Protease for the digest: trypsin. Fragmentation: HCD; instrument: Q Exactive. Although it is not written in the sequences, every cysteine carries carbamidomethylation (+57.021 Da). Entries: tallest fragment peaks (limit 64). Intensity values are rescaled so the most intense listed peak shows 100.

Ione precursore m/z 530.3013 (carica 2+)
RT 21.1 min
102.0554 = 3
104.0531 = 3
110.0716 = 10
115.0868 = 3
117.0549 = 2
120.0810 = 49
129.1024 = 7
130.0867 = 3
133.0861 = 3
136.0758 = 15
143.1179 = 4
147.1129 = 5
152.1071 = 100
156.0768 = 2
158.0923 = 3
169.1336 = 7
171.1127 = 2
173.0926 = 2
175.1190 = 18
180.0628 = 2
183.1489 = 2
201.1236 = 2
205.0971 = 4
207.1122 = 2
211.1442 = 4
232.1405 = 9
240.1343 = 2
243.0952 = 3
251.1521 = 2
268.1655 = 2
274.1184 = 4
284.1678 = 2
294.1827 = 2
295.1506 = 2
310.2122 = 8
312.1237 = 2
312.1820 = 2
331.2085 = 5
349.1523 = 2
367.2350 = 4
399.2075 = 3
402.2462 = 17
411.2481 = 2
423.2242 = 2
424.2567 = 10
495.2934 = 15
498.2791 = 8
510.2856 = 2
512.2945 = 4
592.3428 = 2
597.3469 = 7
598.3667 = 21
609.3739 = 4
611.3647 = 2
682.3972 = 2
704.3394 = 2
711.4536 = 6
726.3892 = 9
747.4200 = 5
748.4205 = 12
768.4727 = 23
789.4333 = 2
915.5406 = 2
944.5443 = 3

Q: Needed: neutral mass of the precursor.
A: Take the m/z, subtract 1.00728, multiply what remains by 2, and you get 1058.588 Da.

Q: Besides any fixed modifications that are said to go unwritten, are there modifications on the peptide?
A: Yes, modified as follows: crotonylation on K6.

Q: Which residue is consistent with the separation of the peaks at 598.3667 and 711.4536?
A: A gap of 113.0869 fits leucine or isoleucine (L/I), residue mass 113.0841.

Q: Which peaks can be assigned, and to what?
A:
- y1, 175.1190
- y2, 232.1405
- y3, 331.2085
- y4, 402.2462
- y5, 598.3667
- y6, 711.4536
- y7, 768.4727
- y8, 915.5406
- b4, 349.1523
- y1-NH3, 158.0923
- b3-H2O, 274.1184
- int. GLK(+68.03), 367.2350
- int. K(+68.03)AVG, 424.2567
- imm F, 120.0810

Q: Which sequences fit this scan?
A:
1. GSFGLK(+68.03)AVGR (confidence 0.90)

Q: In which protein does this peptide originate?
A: Large ribosomal subunit protein uL16 (rplP, P0ADY9), residues 29 to 38.

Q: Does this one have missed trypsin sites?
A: Missed cleavages: none.

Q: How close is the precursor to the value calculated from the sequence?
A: By calculation the m/z is 530.3009, which means an error of +0.7 ppm.